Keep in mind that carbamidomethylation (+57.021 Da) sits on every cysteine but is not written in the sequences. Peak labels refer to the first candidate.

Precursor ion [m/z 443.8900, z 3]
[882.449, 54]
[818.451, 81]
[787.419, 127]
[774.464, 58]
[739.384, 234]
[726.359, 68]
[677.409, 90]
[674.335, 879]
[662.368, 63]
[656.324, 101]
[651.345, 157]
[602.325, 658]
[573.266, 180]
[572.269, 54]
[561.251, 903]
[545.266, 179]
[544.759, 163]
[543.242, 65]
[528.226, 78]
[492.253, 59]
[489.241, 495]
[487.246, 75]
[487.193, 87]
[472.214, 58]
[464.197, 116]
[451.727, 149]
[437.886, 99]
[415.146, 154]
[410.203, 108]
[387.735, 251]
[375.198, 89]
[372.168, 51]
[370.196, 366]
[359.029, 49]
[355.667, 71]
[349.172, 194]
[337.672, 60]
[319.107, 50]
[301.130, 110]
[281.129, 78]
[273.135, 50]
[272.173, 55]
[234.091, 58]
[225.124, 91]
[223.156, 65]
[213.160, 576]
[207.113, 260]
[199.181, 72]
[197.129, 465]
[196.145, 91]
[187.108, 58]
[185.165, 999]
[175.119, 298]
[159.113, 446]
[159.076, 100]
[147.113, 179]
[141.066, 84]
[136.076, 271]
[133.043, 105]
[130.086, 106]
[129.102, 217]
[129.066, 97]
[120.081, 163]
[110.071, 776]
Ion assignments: H immonium at 110.071 | Y immonium at 136.076 | y1 at 175.119 | b2-NH3 at 225.124 | b6-H2O++ at 355.667 | y6++ at 370.196 | AYH internal at 372.168 | y3 at 375.198 | b4-H2O at 410.203 | prec-H2O+++ at 437.886 | y7++ at 451.727 | y4-NH3 at 472.214 | DAYH internal at 487.193 | y8++ at 487.246 | y4 at 489.241 | y9++ at 544.759 | b5-H2O at 573.266 | y5 at 602.325 | y6 at 739.384
Sequence: QLDAYHINAER - very high
Calculated mass: 1328.6473 Da
Precursor error: +0.6 ppm
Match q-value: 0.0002
Source protein: Protein arginine kinase (GQ588_02570, A0A857DGI6)
Taxon: Dehalobacter restrictus
Stretches of unproven order: Q1-L2, A9-E10

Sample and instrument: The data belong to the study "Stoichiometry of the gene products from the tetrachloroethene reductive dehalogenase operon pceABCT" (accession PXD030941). Sample species: Dehalobacter restrictus. For digestion, trypsin was used. Acquisition details: instrument Orbitrap Exploris 480, fragmentation HCD.